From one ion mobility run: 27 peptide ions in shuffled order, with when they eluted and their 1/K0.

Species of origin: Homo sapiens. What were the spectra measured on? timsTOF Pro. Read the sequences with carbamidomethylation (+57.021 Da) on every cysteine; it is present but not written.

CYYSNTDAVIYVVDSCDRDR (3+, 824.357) RT 62.5 min; 1/K0 = 1.073
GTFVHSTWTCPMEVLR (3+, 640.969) RT 67.0 min; 1/K0 = 0.870
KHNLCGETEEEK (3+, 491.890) RT 2.2 min; 1/K0 = 0.801
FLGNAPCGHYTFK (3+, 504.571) RT 43.5 min; 1/K0 = 0.811
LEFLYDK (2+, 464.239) RT 51.6 min; 1/K0 = 0.825
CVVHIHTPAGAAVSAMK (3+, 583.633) RT 40.2 min; 1/K0 = 0.850
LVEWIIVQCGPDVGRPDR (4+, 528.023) RT 71.0 min; 1/K0 = 0.855
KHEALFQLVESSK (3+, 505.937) RT 43.9 min; 1/K0 = 0.806
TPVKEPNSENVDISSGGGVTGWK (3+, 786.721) RT 48.8 min; 1/K0 = 0.921
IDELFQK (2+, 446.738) RT 40.4 min; 1/K0 = 0.792
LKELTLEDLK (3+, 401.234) RT 51.0 min; 1/K0 = 0.776
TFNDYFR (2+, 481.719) RT 46.4 min; 1/K0 = 0.835
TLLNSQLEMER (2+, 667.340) RT 51.4 min; 1/K0 = 0.976
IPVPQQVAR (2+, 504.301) RT 36.3 min; 1/K0 = 0.847
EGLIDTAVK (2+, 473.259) RT 41.3 min; 1/K0 = 0.831
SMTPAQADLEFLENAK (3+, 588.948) RT 75.9 min; 1/K0 = 0.890
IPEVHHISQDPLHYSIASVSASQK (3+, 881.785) RT 52.4 min; 1/K0 = 1.024
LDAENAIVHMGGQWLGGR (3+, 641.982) RT 76.0 min; 1/K0 = 0.844
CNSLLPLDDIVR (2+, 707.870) RT 77.7 min; 1/K0 = 1.007
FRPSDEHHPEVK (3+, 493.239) RT 16.9 min; 1/K0 = 0.765
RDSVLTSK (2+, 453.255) RT 18.3 min; 1/K0 = 0.821
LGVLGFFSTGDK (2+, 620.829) RT 80.3 min; 1/K0 = 0.937
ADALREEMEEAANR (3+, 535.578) RT 41.9 min; 1/K0 = 0.780
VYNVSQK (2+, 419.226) RT 13.2 min; 1/K0 = 0.777
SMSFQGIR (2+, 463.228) RT 40.0 min; 1/K0 = 0.803
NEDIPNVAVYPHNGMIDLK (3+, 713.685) RT 67.1 min; 1/K0 = 0.927
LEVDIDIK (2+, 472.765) RT 48.1 min; 1/K0 = 0.807